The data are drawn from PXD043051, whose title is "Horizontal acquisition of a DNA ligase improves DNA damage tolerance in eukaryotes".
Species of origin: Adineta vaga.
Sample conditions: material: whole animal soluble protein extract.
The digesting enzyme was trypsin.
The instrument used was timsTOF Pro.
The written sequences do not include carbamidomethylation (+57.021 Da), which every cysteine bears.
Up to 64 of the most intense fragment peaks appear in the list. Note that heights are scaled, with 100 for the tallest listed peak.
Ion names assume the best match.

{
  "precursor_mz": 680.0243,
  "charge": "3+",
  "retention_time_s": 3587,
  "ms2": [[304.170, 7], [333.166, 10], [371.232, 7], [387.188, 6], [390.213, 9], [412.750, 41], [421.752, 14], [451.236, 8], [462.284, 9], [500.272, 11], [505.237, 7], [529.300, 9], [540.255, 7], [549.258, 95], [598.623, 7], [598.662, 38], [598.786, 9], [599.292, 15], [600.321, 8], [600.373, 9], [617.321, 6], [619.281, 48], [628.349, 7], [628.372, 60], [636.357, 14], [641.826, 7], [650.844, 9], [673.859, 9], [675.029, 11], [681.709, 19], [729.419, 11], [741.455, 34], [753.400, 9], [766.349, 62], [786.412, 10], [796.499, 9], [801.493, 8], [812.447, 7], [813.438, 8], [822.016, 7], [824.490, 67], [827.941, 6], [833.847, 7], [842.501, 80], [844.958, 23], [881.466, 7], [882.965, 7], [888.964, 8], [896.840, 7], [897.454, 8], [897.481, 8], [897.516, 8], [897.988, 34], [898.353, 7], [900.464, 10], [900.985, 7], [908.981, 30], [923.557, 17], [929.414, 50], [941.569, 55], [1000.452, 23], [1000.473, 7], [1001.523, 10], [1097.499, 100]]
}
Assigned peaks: y3 (390.213) | y4 (505.237) | y5 (619.281) | y6 (766.349) | y7 (929.414) | y8 (1000.452) | y9 (1097.499) | y9(2+) (549.258) | y10(2+) (598.786) | b5 (529.300) | b6 (628.372) | b7 (741.455) | b7(2+) (371.232) | b8 (842.501) | b8(2+) (421.752) | b9 (941.569) | y9-H2O(2+) (540.255) | b8-H2O (824.490) | b8-H2O(2+) (412.750) | b9-H2O (923.557) | b9-H2O(2+) (462.284) | b12-NH3(2+) (628.349) | a6 (600.373) | SEAV internal (387.188)
Best candidate: KISEAVITVPAYFNDSQR (high, 99%)
PTMs: none | Calculated mass: 2037.0531 Da | Error: -1.0 ppm | Intensity explained: 65% | Bonds covered: 11 of 17 | Neutral mass: 2037.051 Da | Residues the ladder does not order: K1-A5, S16-R18